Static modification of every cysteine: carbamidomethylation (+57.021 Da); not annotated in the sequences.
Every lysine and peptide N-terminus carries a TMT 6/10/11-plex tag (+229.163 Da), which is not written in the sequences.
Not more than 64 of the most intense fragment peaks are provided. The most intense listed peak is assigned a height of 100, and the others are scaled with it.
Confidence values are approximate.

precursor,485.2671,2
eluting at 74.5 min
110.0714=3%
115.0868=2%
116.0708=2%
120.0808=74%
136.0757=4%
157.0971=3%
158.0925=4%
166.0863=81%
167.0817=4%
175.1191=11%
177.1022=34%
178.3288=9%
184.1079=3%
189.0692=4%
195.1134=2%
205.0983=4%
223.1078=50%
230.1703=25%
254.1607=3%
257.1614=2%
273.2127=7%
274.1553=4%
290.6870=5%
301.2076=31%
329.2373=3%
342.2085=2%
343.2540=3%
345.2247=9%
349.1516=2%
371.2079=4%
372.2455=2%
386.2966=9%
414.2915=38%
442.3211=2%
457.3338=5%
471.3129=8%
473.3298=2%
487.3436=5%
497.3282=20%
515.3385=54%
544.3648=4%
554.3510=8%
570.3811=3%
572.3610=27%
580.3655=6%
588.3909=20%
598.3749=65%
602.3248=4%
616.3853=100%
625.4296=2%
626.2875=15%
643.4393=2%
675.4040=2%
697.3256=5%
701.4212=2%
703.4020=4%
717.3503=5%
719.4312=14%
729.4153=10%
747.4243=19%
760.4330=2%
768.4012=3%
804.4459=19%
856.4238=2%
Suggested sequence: ALTTMGF (99%)
Formula: C41[13C]4H73N8[15N]O12S
Theoretical neutral mass: 968.5204 Da
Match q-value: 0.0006
Precursor neutral mass: 968.520 Da
Stretches of unproven order: none
Interpreted peaks: b4 616.39, y1 166.09, immonium F 120.08, b4-H2O 598.37, b3 515.34, y2 223.11, b2 414.29, b1 301.21, whole tag 230.17, a4 588.39, b3-H2O 497.33, b6 804.45, b5 747.42, a5 719.43, b5-H2O 729.42, a2 386.30, a1 273.21, a3 487.34, int(MG) 189.07, y2-H2O 205.10

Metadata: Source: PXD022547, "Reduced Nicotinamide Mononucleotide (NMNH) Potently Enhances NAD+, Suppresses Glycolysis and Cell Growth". The sample comes from Homo sapiens. Sample conditions: material: cultured cells. Proteolysis: trypsin. The instrument was Orbitrap Fusion Lumos, and the fragmentation method was HCD.